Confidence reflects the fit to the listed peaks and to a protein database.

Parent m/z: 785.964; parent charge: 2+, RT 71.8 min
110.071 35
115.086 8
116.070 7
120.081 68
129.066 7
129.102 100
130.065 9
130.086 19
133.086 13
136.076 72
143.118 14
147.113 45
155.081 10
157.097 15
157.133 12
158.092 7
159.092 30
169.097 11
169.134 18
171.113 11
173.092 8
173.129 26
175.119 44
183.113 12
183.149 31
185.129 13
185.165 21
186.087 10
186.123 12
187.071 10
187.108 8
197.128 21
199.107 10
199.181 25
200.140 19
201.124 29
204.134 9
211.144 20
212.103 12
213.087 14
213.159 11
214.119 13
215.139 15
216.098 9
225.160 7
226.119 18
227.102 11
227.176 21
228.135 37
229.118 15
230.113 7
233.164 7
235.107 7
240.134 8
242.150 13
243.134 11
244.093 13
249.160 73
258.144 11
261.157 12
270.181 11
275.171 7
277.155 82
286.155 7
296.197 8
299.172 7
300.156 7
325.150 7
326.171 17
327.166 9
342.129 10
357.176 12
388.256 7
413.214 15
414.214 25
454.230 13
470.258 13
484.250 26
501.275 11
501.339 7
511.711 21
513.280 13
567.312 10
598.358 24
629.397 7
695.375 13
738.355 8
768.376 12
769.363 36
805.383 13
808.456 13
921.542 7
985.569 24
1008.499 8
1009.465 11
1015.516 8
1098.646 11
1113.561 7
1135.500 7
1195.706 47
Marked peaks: [(129.102, "y1-H2O"), (277.155, "b2"), (249.160, "a2"), (136.076, "Imm-Y"), (1195.706, "y10"), (147.113, "y1"), (598.358, "y10²⁺"), (985.569, "y8"), (130.086, "y1-NH3"), (326.171, "int(PLD)"), (695.375, "int(PLDQLQ)"), (454.230, "int(PLDQ)"), (470.258, "int(LDQL)"), (357.176, "int(LDQ)"), (258.144, "y2-NH3"), (1098.646, "y9"), (567.312, "int(PLDQL)"), (275.171, "y2"), (388.256, "y3"), (629.397, "y5"), (501.339, "y4")]
Sequence: LYVPLDQLQLLQK (confident)
PTMs: none; Chemical formula: C74H123N17O20; Protein match: Transcription-repair-coupling factor (mfd, A0A857DFR2); Protein positions: 548-560; Species: Dehalobacter restrictus

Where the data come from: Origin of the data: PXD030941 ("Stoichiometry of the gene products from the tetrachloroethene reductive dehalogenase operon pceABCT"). In terms of species, the sample is from Dehalobacter restrictus. The proteins underwent trypsin digestion. For these measurements the instrument was Orbitrap Exploris 480 and fragmentation was done by HCD.